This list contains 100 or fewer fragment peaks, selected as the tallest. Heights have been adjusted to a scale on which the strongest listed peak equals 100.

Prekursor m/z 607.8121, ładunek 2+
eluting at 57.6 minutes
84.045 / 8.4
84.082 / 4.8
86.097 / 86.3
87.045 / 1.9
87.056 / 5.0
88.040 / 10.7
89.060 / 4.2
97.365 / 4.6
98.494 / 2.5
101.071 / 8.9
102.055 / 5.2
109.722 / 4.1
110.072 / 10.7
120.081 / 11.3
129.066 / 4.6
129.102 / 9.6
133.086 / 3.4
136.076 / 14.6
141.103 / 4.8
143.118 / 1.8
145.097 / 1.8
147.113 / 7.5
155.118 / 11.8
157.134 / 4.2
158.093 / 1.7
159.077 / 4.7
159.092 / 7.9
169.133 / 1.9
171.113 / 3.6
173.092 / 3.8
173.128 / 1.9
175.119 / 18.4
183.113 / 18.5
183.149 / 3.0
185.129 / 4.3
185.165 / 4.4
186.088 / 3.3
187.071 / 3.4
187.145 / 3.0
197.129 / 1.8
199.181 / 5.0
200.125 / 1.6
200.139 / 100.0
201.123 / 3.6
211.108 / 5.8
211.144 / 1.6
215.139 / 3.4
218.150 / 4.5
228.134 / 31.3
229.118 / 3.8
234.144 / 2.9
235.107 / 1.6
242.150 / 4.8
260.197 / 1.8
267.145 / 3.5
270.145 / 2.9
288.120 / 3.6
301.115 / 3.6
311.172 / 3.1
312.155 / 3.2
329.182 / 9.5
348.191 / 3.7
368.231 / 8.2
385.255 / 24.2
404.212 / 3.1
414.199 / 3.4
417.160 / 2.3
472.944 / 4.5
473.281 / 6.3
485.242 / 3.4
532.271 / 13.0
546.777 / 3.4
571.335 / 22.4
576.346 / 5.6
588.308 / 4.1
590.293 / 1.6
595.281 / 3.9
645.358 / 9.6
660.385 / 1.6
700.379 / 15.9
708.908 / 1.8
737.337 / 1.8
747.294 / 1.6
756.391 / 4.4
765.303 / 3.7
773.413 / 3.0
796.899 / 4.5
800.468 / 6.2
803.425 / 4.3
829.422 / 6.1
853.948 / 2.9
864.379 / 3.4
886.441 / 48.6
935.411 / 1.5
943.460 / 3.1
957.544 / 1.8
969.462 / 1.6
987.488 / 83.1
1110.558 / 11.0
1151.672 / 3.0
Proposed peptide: NLTGEEWPLR (99%)
Mods: none
Elemental formula: C54H83N15O17
Calculated mass: 1213.6091 Da
Mass error: +0.4 ppm
Share of listed intensity explained: 61%
Bond coverage: 7 of 9
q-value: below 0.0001
Species: Paracoccus denitrificans
Residues whose order the peaks leave open: N1-L2, P8-L9
Peak identities: 84.045 -> immonium E-H2O; 86.097 -> immonium L/I; 87.056 -> a1+; 102.055 -> immonium E; 158.093 -> y1-NH3+; 159.077 -> internal-TG; 159.092 -> immonium W; 175.119 -> y1+; 183.149 -> internal-PL-CO; 187.071 -> internal-GE; 187.145 -> internal-LT-CO; 197.129 -> internal-LT-H2O; 200.139 -> a2+; 211.108 -> b2-NH3+; 211.144 -> internal-PL; 215.139 -> internal-LT; 228.134 -> b2+; 288.120 -> internal-TGE; 311.172 -> b3-H2O+; 312.155 -> b3-NH3+; 329.182 -> b3+; 368.231 -> y3-NH3+; 385.255 -> y3+; 417.160 -> internal-TGEE; 485.242 -> y8-H2O++; 571.335 -> y4+; 700.379 -> y5+; 829.422 -> y6+; 886.441 -> y7+; 987.488 -> y8+
Likely co-fragmented peptide: TAEQDGYVALQLGAGEAK, charge 3, m/z 607.64; its peaks: 147.113 -> y1+; 173.092 -> b2+; 218.150 -> y2+; 404.212 -> y4+; 532.271 -> y6+; 645.358 -> y7+; 765.303 -> b7+; 773.413 -> y8+; 935.411 -> b9+

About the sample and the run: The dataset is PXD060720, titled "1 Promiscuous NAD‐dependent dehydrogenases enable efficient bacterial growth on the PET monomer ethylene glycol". The biological material was derived from Paracoccus denitrificans SD1. Peptides were produced with trypsin as the protease. Setup: Orbitrap Exploris 480, HCD.